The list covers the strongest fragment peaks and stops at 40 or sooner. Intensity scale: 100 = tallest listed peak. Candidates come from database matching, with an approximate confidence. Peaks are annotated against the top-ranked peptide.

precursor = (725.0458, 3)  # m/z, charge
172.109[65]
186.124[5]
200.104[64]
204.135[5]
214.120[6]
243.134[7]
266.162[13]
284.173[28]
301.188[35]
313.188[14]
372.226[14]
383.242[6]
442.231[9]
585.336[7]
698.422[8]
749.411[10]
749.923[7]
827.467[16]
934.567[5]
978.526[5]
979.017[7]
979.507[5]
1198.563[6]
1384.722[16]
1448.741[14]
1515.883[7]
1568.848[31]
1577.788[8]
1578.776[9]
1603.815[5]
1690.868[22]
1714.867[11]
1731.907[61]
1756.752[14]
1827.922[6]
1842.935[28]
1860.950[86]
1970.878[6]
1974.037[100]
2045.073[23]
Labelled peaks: y2 = 284.173, y3 = 383.242, y12 = 1384.722, y13^2 = 749.411, y14 = 1568.848, y15 = 1731.907, y16 = 1860.950, y17 = 1974.037, y18 = 2045.073, b2 = 200.104, b3 = 313.188, b4 = 442.231, y2-H2O = 266.162, y15-NH3 = 1714.867, y16-H2O = 1842.935, y17-NH3^2 = 979.017, a2 = 172.109, IE internal = 243.134
Proposed sequence: [Carbamidomethyl]-AAIEYAITNDRDSVTLVHK
Certainty: probable
Other contenders: nothing close
Mods: carbamidomethylation on the N-terminus | Error: -0.9 ppm | Explained intensity: 73% | Measured neutral mass: 2172.116 Da | Residues whose order the peaks leave open: T8-L16, H18-K19

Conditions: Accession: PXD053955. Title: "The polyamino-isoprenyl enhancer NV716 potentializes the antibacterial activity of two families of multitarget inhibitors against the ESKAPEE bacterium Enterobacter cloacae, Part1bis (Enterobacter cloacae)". Source organism: Enterobacter cloacae. Sample conditions: strain: ATCC 23355; material: cell lysate; extract: streptavidin enrichment of click-labelled proteins. Proteolytic enzyme: trypsin. Data were collected on Q Exactive Plus. The software merged each recognised isotope cluster into one peak at charge 1.